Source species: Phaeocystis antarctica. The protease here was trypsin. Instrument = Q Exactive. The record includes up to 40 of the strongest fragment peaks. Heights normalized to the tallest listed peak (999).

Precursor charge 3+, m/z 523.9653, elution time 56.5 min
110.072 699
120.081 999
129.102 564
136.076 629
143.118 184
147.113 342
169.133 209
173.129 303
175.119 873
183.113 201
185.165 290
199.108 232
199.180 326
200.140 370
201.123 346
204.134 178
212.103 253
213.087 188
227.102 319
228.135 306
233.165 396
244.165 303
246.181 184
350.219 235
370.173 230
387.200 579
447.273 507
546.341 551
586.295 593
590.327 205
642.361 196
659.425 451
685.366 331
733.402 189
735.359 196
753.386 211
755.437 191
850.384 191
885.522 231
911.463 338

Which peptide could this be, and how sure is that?
PVLHVLPEVAQPDR - 99%

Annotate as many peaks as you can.
imm H 110.072
a2 169.133
y1 175.119
int. VLH 350.219
y3-NH3 370.173
y3 387.200
b4 447.273
b5 546.341
y5 586.295
b6 659.425
y6 685.366
b8 885.522
y8 911.463

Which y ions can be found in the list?
y1, y3, y5, y6 and y8.

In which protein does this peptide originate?
Translocon Sec61/SecY plug domain-containing protein (PANT1444_LOCUS4137, A0A7S0E7Q3), residues 30 to 43.